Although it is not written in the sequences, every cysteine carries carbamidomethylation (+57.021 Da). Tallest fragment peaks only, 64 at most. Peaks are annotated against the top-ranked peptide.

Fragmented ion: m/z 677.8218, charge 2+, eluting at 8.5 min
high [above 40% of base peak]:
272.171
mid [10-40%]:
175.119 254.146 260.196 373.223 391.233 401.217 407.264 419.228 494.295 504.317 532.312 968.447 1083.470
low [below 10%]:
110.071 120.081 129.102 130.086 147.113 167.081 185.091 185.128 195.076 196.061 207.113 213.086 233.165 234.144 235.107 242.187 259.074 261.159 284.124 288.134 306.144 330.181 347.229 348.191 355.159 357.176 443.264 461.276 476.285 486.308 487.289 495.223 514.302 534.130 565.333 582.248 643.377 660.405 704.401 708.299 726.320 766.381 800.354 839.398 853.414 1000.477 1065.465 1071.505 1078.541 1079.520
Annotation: y2 (272.171), b9 (968.447), b10 (1083.470), y1 (175.119), b3 (284.124), y7 (853.414), y8 (1000.477), b4 (355.159), internal-AFS (306.144), internal-AFS-H2O (288.134), b2-H2O (195.076), b2 (213.086), imm. F (120.081), a2 (185.091), b7 (726.320), y6 (766.381), b10-H2O (1065.465), imm. H (110.071), b8 (839.398)
Peptide: DPAAFSHLEDPR (0.99)
Modifications: none; Formula: C59H87N17O20; Calculated monoisotopic mass: 1353.6313 Da; Stretches of unproven order: D1-P2

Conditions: Digestion: trypsin. The spectra were recorded on Orbitrap Fusion Lumos.